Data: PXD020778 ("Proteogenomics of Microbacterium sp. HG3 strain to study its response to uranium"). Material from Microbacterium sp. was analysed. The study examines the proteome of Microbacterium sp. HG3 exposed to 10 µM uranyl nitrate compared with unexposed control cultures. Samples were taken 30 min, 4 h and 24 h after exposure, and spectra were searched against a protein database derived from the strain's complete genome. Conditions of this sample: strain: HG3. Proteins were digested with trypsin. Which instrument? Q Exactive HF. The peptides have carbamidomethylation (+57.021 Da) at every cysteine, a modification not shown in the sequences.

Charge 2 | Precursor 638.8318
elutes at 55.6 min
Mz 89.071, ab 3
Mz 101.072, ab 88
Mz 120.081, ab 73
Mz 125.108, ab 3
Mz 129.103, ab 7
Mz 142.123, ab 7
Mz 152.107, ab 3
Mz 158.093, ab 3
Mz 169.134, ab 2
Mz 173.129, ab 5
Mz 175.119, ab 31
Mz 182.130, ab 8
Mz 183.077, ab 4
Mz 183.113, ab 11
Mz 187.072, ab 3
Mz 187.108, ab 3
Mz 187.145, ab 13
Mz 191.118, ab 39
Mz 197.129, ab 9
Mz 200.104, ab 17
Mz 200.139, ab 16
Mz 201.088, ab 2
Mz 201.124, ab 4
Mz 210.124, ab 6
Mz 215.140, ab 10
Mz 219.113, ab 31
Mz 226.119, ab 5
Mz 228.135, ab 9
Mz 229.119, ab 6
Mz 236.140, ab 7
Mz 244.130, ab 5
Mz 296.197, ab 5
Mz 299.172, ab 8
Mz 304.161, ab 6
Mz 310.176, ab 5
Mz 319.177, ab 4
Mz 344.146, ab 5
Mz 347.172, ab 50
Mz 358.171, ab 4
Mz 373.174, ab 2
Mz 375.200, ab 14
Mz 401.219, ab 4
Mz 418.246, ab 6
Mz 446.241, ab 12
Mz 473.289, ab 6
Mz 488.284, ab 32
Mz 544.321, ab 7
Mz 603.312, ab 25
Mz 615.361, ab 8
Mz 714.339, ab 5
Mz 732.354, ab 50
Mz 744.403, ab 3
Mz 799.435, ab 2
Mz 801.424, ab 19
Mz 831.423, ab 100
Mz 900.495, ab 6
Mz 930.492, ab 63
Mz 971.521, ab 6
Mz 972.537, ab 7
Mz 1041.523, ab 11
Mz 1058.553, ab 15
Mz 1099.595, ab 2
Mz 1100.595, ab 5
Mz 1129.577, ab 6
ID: FAQVVEDIAER - 99%
Modified residues: none
Formula: C56H89N15O19
Calculated mass: 1275.6459 Da
Error: +2.5 ppm
Annotated peaks: y1 (175.12) | y2 (304.16) | y3 (375.20) | y4 (488.28) | y5 (603.31) | y6 (732.35) | y7 (831.42) | y8 (930.49) | y9 (1058.55) | b2 (219.11) | b3 (347.17) | b4 (446.24) | y1-NH3 (158.09) | y3-NH3 (358.17) | y6-H2O (714.34) | y9-NH3 (1041.52) | a2 (191.12) | a3 (319.18) | a4 (418.25) | int. AE-H2O (183.08) | int. AQ (200.10) | int. QV-CO (200.14) | int. AE (201.09) | int. VE-CO (201.12) | int. QV (228.14) | int. VE (229.12) | int. AQV (299.17) | int. VED (344.15) | imm. Q (101.07) | imm. F (120.08)
Probably mixed in: LTVSGIDKQAVGEAAANIR/3 at m/z 638.35, with b2 (215.14) | y5 (544.32) | y6 (615.36) | y7 (744.40) | y8 (801.42) | y9 (900.50) | y11 (1099.60)